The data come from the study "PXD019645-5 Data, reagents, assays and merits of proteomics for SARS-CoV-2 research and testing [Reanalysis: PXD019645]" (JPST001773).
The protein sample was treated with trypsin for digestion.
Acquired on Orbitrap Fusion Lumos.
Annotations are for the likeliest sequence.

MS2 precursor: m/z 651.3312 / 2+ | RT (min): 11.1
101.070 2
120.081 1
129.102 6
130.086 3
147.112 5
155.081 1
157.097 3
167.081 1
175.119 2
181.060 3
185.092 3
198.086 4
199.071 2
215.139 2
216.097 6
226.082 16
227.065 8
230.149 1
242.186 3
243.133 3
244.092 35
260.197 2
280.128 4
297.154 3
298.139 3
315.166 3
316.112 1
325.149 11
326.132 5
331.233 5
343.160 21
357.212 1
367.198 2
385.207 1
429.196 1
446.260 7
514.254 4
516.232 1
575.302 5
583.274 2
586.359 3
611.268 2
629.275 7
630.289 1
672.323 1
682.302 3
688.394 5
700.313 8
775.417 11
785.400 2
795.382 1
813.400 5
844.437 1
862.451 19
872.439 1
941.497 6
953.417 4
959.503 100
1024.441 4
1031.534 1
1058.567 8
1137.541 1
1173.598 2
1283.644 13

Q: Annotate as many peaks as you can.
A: 959.503 [y9], 244.092 [b2], 343.160 [b3], 862.451 [y8], 226.082 [b2-H2O], 775.417 [y7], 325.149 [b3-H2O], 227.065 [b2-NH3], 1058.567 [y10], 446.260 [y4], 629.275 [int PSSLED], 129.102 [y1-H2O], 941.497 [y9-H2O], 216.097 [a2], 575.302 [y5], 326.132 [b3-NH3], 147.112 [y1], 331.233 [y3], 953.417 [b9-H2O], 242.186 [y2-H2O], 243.133 [int LE], 185.092 [int PS], 157.097 [int PS-CO], 130.086 [y1-NH3], 315.166 [a3], 101.070 [a1], 260.197 [y2], 215.139 [int LE-CO], 1173.598 [y11], 1137.541 [b11-H2O], 167.081 [int PS-H2O], 316.112 [int EDA], 429.196 [int LEDA], 385.207 [int PSSL], 844.437 [y8-H2O]

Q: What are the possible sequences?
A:
1. QDVPSSLEDALK [confident, 99%]

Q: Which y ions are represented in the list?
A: y1, y2, y3, y4, y5, y7, y8, y9, y10 and y11.

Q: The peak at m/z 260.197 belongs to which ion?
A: m/z 260.197 is due to y2, that is, the last 2 residues (LK), charge 1+.

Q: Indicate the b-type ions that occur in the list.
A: b2 and b3.

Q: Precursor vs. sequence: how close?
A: Using the theoretical m/z of 651.3328, one obtains an error of -2.5 ppm.